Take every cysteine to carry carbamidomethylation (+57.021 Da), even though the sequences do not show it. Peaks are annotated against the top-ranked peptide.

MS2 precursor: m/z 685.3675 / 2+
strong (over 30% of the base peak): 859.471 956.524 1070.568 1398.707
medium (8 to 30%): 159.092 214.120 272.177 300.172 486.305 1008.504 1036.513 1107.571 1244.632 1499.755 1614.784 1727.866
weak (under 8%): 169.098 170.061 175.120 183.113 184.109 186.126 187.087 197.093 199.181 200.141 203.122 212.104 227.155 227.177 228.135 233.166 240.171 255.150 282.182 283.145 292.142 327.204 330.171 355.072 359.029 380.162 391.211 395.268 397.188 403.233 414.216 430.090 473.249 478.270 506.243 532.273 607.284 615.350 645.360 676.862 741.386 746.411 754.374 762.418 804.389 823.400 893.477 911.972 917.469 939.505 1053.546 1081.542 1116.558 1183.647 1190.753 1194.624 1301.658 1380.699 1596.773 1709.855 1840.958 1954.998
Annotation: {"956.524": "y8", "859.471": "y7", "1070.568": "y9", "272.177": "a2", "159.092": "imm. W", "300.172": "b2", "486.305": "y4", "414.216": "b3", "175.120": "y1", "397.188": "b3-NH3", "1053.546": "y9-NH3", "200.141": "IN-CO internal", "762.418": "y6", "228.135": "IN internal", "615.350": "y5", "184.109": "NP-CO internal", "939.505": "y8-NH3", "212.104": "NP internal", "1183.647": "y10", "676.862": "precursor-NH3²⁺"}
Candidates:
  WINPPFEPTIR [very high]
Elemental formula: C66H96N16O16
Theoretical neutral mass: 1368.7190 Da
Mass error: +1.0 ppm
Intensity explained: 50%
Source protein: Succinyl-diaminopimelate desuccinylase (dapE, A0A377LUS5)
Organism: Enterobacter cloacae
Measured neutral mass: 1368.720 Da
Stretches of unproven order: P8-I10

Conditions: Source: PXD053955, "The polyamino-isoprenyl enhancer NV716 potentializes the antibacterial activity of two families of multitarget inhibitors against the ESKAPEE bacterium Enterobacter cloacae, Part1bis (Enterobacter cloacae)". The sample derives from Enterobacter cloacae. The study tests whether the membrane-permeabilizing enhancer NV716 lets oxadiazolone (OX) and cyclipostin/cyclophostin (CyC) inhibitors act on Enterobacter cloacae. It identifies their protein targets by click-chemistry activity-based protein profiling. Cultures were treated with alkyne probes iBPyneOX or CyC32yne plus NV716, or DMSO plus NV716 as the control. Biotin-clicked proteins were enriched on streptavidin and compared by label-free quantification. Protease for the digest: trypsin. For these measurements the instrument was Q Exactive Plus. Peaks come from MaxQuant's processed lists, in which most multiply charged fragments are given as 1+.